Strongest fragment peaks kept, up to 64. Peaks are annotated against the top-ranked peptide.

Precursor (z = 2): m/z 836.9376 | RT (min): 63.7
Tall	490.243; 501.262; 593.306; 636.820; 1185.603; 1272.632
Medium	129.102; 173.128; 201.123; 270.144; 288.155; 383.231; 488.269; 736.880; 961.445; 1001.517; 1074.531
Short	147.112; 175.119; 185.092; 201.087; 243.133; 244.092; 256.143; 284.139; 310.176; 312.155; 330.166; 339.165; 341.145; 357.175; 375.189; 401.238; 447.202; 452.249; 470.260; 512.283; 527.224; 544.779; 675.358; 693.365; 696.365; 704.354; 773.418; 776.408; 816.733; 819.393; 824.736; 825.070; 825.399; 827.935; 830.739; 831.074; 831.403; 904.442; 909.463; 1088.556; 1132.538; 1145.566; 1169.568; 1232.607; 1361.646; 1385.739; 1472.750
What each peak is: 1185.603 -> y11, 593.306 -> y11++, 490.243 -> y4, 1272.632 -> y12, 636.820 -> y12++, 501.262 -> y9++, 201.123 -> b2, 288.155 -> b3, 1001.517 -> y9, 270.144 -> b3-H2O, 173.128 -> a2, 736.880 -> y14++, 383.231 -> b4-H2O, 488.269 -> b5, 470.260 -> b5-H2O, 827.935 -> parent-H2O++, 175.119 -> y1, 675.358 -> y6, 1088.556 -> y10, 776.408 -> y7, 693.365 -> y13++, 544.779 -> y10++, 512.283 -> internal-PQTGK, 1472.750 -> y14, 401.238 -> b4, 185.092 -> internal-SP
Top candidate: SLSLSPSPQTGKPSMR, 99%
Theoretical neutral mass: 1671.8614 Da
Matched intensity: 69%
Cleavages seen: 10 of 15
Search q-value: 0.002
Protein match: Sperm-associated antigen 5 (SPAG5, Q96R06)
Protein positions: 8-23
Protein's organism: Homo sapiens
Specificity: one end was not made by the enzyme

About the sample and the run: Species listed for the study: Homo sapiens and Mus musculus. The sample was digested using trypsin. The mass spectrometer was Q Exactive.